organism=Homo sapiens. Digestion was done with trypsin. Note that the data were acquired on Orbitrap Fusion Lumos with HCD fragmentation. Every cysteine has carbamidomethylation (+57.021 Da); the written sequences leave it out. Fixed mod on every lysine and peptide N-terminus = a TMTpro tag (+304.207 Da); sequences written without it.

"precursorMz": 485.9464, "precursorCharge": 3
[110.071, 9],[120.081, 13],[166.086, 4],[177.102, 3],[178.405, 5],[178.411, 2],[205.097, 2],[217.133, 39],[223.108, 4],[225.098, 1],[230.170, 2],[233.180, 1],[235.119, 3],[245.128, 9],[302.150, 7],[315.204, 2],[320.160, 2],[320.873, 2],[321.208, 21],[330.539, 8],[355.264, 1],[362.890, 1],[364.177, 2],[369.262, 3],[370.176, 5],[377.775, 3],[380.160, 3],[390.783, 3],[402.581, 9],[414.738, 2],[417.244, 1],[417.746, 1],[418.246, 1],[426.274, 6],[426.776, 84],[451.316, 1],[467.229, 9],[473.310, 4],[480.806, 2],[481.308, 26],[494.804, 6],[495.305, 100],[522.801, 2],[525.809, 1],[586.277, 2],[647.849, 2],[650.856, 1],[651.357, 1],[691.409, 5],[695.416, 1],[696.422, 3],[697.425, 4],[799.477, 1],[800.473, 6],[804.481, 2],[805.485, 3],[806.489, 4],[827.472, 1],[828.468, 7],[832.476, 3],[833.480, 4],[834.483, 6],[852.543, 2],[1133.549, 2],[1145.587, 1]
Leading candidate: KDHPFGF (99%)
Modified residues: only the fixed ones; Monoisotopic mass: 1454.8167 Da; Mass error: +0.4 ppm; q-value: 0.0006; From protein: SUMO-conjugating enzyme UBC9 (UBE2I, P63279); Protein positions: 18-24; Taxon: Homo sapiens; Neutral mass: 1454.817 Da; Stretches of unproven order: none
What each peak is: 110.071 is immonium H; 120.081 is immonium F; 166.086 is y1; 205.097 is y2-H2O; 217.133 is internal PF-CO; 223.108 is y2; 235.119 is internal HP; 245.128 is internal PF; 302.150 is internal PFG; 369.262 is b1²⁺; 370.176 is y3; 426.776 is b2²⁺; 467.229 is y4; 495.305 is b3²⁺; 852.543 is b2